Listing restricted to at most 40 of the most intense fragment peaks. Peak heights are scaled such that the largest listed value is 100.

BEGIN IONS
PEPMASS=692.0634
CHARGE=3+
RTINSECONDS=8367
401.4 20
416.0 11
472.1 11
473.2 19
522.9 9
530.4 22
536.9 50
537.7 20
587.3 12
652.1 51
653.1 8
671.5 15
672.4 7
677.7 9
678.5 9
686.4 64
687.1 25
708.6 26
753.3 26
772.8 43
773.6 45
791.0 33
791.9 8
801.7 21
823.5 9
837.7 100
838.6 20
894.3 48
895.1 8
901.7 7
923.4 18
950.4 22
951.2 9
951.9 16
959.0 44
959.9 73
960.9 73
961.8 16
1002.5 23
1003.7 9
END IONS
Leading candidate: (+229.16)-NEK(+229.16)LETEIEELLR
Chance of being right: 0.99
Other contenders: -
Modifications: a TMT 6/10/11-plex tag on the N-terminus and a TMT 6/10/11-plex tag on K3; Precursor error: -1.9 ppm; Matched intensity: 48%; Bonds covered: 9 of 12; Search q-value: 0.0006; Source protein: Dynein regulatory complex protein 10 (iqcd, A0A671WEG1); Residues: 284-296; Organism: Sparus aurata; Order taken from the database: N1-E2, L4-E5, L12-R13
Ions assigned: 401.4 y3; 530.4 y4; 901.7 y7; 1002.5 y8; 801.7 y11++; 416.0 b3++; 536.9 b5++; 587.3 b6++; 652.1 b7++; 708.6 b8++; 837.7 b10++; 894.3 b11++; 772.8 y6 or b9++; 686.4 parent-H2O+++; 1003.7 y8 isotope

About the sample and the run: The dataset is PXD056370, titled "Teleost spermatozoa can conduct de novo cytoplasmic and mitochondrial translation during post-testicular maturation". The sample was obtained from Sparus aurata. Proteins were cut into peptides with trypsin. Precursor fragmentation: CID. The fragment scans are low resolution (about ±0.5 m/z).